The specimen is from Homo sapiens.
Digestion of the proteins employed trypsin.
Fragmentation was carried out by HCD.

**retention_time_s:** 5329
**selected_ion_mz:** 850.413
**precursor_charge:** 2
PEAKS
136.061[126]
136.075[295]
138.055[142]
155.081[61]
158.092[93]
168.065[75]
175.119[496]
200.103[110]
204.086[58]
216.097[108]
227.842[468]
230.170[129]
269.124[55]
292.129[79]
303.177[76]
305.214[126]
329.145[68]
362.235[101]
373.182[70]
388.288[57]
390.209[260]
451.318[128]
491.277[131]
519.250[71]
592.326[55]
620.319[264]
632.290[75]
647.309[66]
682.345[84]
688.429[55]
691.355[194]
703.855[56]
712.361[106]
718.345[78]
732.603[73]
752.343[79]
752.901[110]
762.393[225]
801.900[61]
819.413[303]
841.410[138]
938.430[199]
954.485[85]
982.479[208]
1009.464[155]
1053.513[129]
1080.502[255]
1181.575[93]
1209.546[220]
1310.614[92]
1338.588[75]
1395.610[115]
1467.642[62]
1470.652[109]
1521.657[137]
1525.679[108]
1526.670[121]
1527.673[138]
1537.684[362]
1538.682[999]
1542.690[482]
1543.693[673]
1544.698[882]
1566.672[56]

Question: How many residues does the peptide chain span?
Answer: The peptide is 13 residues long.

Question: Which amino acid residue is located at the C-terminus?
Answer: That is arginine (R).

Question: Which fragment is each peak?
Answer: 136.075 imm. Y, 158.092 y1-NH3+, 175.119 y1+, 200.103 AAG internal, 292.129 AGY internal, 303.177 y2+, 305.214 intact tag, 329.145 AQE internal, 362.235 b1+, 373.182 y3-NH3+, 390.209 y3+, 491.277 b2+, 519.250 y4+, 592.326 a3+, 620.319 b3+, 647.309 y5+, 691.355 b4+, 718.345 y6+, 762.393 b5+, 819.413 b6+, 841.410 parent-H2O++, 938.430 y8+, 954.485 a7+, 982.479 b7+, 1009.464 y9+, 1053.513 b8+, 1080.502 y10+, 1181.575 b9+, 1209.546 y11+, 1310.614 b10+, 1338.588 y12+

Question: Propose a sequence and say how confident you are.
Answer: [TMTpro]-GEEAAGYAQESQR, probability 99%

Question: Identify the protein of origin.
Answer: CaM kinase-like vesicle-associated protein (CAMKV, Q8NCB2), residues 485 to 497.